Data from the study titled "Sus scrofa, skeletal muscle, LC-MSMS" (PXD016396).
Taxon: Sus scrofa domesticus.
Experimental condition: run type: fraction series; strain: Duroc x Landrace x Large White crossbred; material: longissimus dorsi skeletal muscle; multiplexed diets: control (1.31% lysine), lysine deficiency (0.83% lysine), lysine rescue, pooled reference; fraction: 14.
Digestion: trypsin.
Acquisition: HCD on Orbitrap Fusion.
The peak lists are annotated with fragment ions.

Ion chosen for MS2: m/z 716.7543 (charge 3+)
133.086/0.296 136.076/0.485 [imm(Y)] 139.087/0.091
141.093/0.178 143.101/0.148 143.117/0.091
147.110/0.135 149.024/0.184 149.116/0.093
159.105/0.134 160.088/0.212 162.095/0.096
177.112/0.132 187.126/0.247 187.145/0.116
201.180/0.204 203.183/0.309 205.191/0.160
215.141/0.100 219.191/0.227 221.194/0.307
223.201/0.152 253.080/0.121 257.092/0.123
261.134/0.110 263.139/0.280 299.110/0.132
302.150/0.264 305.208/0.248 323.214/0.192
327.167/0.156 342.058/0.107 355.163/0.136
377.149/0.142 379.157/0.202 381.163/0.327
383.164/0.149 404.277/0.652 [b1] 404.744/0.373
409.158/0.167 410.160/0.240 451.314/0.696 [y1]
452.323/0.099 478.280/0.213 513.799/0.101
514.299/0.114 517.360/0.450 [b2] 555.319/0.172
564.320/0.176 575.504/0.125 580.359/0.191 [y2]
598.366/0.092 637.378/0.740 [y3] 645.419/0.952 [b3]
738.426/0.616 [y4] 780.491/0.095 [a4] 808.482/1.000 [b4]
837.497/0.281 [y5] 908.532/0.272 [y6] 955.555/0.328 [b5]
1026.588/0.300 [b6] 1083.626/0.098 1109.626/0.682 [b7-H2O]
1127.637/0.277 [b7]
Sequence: [iTRAQ8plex]-VIQYFATIAVTGEK[iTRAQ8plex] (99%)
Modifications: an iTRAQ 8-plex tag on the N-terminus and an iTRAQ 8-plex tag on K14 | Formula: C86[13C]14H162N22[15N]2O27 | Precursor mass error: -1.9 ppm | Matched intensity: 49% | Bonds covered: 13 of 13 | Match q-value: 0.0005 | Observed mass: 2147.241 Da | Order not fixed by the main ion series: none